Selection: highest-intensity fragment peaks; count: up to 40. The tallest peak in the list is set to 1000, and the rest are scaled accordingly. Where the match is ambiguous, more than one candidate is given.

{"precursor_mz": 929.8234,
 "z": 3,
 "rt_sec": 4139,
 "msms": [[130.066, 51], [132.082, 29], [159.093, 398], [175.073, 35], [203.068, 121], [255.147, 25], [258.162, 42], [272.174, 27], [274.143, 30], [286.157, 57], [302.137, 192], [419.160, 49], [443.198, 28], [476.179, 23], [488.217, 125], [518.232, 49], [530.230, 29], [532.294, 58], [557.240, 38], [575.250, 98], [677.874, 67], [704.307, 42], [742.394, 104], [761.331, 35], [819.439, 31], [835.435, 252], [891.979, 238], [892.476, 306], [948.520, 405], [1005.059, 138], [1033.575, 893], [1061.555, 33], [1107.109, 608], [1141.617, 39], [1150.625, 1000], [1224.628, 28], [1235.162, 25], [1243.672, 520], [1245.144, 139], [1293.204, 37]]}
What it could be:
1) SDVWSFGILLWEIYSFGRVPYPR (99%)
PTMs: none
Formula: C136H191N31O33
Intensity explained: 93%
Backbone bonds with an ion: 13 of 22
Residues whose order the peaks leave open: S1-D2, I13-V19, P20-Y21, P22-R23
Assigned peaks: 1150.625 y19^2, 1033.575 y17^2, 1107.109 y18^2, 1243.672 y20^2, 948.520 y15^2, 159.093 W immonium, 892.476 y14^2+i, 835.435 y13^2, 891.979 y14^2, 302.137 b3, 1005.059 y16^2, 488.217 b4, 203.068 b2, 742.394 y12^2, 575.250 b5, 677.874 y11^2, 532.294 y4, 286.157 int. VW, 258.162 int. VW-CO, 704.307 b6-H2O, 1141.617 y19-H2O^2, 557.240 b5-H2O, 1293.204 y21^2, 175.073 a2, 761.331 b7-H2O, 1061.555 y9-NH3, 274.143 a3, 1224.628 y10-NH3, 272.174 y2, 255.147 y2-NH3, 1235.162 y20-NH3^2

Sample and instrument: The sample comes from Homo sapiens. Peptides were produced with trypsin as the protease. Precursors were fragmented using HCD.